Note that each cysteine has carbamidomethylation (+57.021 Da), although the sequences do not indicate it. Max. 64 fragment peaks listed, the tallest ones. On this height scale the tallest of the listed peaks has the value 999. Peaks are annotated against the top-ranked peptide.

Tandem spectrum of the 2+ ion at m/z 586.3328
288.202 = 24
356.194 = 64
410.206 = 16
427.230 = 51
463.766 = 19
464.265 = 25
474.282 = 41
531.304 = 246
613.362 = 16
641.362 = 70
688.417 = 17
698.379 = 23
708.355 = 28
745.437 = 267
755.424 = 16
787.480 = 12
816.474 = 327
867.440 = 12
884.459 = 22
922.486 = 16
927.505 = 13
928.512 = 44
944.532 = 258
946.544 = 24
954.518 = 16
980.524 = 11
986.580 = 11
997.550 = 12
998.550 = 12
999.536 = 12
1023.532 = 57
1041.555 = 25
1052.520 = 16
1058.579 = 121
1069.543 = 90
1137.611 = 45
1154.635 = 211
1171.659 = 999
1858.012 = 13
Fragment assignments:
m/z 288.20: y2
m/z 474.28: y3
m/z 531.30: y4
m/z 745.44: y5
m/z 816.47: y6
m/z 944.53: y7
m/z 1058.58: y8
m/z 356.19: b3
m/z 427.23: b4
m/z 641.36: b5
m/z 698.38: b6
m/z 884.46: b7
m/z 997.55: b8
m/z 927.51: y7-NH3
m/z 1041.56: y8-NH3
m/z 410.21: b4-NH3
m/z 867.44: b7-NH3
m/z 980.52: b8-NH3
m/z 1171.66: precursor
m/z 998.55: b8 13C
ID: LNQAK[+86.0368]GWLR
Certainty: fairly high, 90%
Close rivals: none close
Modifications: hydroxyisobutyrylation on K5; Precursor mass error: +0.1 ppm; Intensity explained: 79%; Bonds covered: 8 of 8; Protein: Vinculin (Vcl, Q64727); Location: 277-285; Neutral mass: 1170.651 Da; Order not shown by the fragments: none

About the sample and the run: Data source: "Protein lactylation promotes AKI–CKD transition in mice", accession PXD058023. The sample derives from Mus musculus. Sample details: material: kidney. Enzymatic digestion was performed using trypsin. Mass spectrometer: timsTOF Pro. The software merged each recognised isotope cluster into one peak at charge 1.